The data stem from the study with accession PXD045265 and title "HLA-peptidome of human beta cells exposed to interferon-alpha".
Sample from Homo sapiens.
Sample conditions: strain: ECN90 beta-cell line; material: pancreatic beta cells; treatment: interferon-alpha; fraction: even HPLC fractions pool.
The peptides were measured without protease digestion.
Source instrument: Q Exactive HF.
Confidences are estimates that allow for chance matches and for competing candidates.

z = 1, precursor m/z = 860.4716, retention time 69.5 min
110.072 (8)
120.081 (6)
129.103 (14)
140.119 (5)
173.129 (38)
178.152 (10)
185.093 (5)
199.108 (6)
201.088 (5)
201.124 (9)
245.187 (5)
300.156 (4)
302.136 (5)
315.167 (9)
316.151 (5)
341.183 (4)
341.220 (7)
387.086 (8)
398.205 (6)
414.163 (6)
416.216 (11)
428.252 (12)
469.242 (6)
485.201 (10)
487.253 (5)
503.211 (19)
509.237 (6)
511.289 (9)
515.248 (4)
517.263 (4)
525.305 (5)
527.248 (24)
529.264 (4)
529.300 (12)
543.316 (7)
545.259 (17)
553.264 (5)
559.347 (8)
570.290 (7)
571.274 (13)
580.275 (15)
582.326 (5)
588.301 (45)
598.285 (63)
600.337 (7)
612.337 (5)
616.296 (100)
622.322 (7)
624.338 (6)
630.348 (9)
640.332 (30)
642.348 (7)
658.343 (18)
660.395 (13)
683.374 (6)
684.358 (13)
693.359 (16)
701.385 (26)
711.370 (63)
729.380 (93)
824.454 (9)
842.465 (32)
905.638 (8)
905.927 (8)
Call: AETKDIAL (confidence 80%); AETSGGLLI (confidence 10%)
Ion assignments under the best match:
110.072 (8) = unassigned
120.081 (6) = unassigned
129.103 (14) = unassigned
140.119 (5) = unassigned
173.129 (38) = unassigned
178.152 (10) = unassigned
185.093 (5) = unassigned
199.108 (6) = unassigned
201.088 (5) = b_2
201.124 (9) = unassigned
245.187 (5) = unassigned
300.156 (4) = internal-DIA
302.136 (5) = b_3
315.167 (9) = unassigned
316.151 (5) = unassigned
341.183 (4) = unassigned
341.220 (7) = unassigned
387.086 (8) = unassigned
398.205 (6) = unassigned
414.163 (6) = unassigned
416.216 (11) = unassigned
428.252 (12) = internal-KDIA
469.242 (6) = unassigned
485.201 (10) = unassigned
487.253 (5) = unassigned
503.211 (19) = unassigned
509.237 (6) = unassigned
511.289 (9) = unassigned
515.248 (4) = unassigned
517.263 (4) = a_5
525.305 (5) = unassigned
527.248 (24) = b_5-18
529.264 (4) = unassigned
529.300 (12) = unassigned
543.316 (7) = unassigned
545.259 (17) = b_5
553.264 (5) = unassigned
559.347 (8) = y_5
570.290 (7) = unassigned
571.274 (13) = unassigned
580.275 (15) = unassigned
582.326 (5) = unassigned
588.301 (45) = unassigned
598.285 (63) = unassigned
600.337 (7) = unassigned
612.337 (5) = unassigned
616.296 (100) = unassigned
622.322 (7) = unassigned
624.338 (6) = unassigned
630.348 (9) = a_6
640.332 (30) = b_6-18
642.348 (7) = unassigned
658.343 (18) = b_6
660.395 (13) = y_6
683.374 (6) = unassigned
684.358 (13) = unassigned
693.359 (16) = unassigned
701.385 (26) = a_7
711.370 (63) = b_7-18
729.380 (93) = b_7
824.454 (9) = unassigned
842.465 (32) = precursor-18
905.638 (8) = unassigned
905.927 (8) = unassigned